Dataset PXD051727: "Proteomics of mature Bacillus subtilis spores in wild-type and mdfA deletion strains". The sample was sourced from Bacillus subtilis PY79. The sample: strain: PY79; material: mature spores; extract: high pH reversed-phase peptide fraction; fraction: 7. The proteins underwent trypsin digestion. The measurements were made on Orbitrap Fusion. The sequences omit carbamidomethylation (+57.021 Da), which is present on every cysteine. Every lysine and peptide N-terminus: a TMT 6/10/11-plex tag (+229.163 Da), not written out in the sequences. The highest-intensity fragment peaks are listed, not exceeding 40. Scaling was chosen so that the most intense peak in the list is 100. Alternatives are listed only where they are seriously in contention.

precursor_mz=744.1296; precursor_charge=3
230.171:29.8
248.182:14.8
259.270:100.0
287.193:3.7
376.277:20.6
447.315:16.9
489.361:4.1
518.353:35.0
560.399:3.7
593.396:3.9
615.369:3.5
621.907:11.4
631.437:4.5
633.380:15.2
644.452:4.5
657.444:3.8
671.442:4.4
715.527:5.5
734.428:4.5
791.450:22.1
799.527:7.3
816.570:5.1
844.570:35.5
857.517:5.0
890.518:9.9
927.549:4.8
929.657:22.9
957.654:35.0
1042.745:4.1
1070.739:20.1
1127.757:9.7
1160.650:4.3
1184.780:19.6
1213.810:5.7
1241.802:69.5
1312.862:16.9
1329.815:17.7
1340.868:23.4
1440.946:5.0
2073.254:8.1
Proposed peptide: GKVTIIGGGVVGTN(deam)AAK (99%)
Molecular formula: C91[13C]12H179N22[15N]3O28
Precursor mass error: +0.2 ppm
Bonds covered: 15 of 16
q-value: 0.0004
Source protein: Alanine dehydrogenase (ald, Q08352)
Species: Bacillus subtilis
Neutral mass: 2229.367 Da
Order taken from the database: V3-T4
Peak annotations: 376.277 y(1), 447.315 y(2), 518.353 y(3), 633.380 y(4), 734.428 y(5), 791.450 y(6), 890.518 y(7), 1160.650 y(11), 287.193 b(1), 644.452 b(2), 844.570 b(4), 957.654 b(5), 1070.739 b(6), 1127.757 b(7), 1184.780 b(8), 1241.802 b(9), 1340.868 b(10), 615.369 y(4)-H2O, 715.527 a(3), 816.570 a(4), 929.657 a(5), 1042.745 a(6), 1213.810 a(9), 230.171 tag ion